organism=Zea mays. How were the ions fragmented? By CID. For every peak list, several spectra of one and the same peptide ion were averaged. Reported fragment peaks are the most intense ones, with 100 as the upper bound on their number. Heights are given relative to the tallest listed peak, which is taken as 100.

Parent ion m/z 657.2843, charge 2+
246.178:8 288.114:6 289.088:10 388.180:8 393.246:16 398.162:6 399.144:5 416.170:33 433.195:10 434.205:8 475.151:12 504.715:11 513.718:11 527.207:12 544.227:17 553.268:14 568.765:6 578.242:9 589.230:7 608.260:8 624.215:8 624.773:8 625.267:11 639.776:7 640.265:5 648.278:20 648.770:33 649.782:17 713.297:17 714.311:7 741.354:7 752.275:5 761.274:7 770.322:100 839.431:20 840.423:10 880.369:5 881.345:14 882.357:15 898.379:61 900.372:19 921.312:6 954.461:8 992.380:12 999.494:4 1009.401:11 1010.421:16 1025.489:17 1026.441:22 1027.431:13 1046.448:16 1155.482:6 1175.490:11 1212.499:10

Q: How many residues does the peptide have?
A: 11 residues in total.

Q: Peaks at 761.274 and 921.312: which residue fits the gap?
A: A residue mass of 160.031, that of cysteine (C) with carbamidomethylation, matches the observed gap of 160.038.

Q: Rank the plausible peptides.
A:
1) TGEQQGC[Carbamidomethyl]C[Carbamidomethyl]FVK (prob. 99%)

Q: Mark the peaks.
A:
mz,ion
246.178,y2
288.114,b3
388.180,a4
393.246,y3
398.162,b4-H2O
399.144,b4-NH3
416.170,b4
513.718,y8++
527.207,b5-NH3
544.227,b5
553.268,y4
578.242,y9++
648.278,precursor-H2O++
648.770,precursor-NH3++
713.297,y5
714.311,y5 isotope
761.274,b7
770.322,y6
881.345,y7-NH3
882.357,y7-NH3 isotope
898.379,y7
921.312,b8
1009.401,y8-NH3
1026.441,y8
1027.431,y8 isotope
1155.482,y9
1212.499,y10

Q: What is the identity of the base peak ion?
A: The ion y6 gives the peak at m/z 770.322; it corresponds to the last 6 residues (GCCFVK), charge 1+.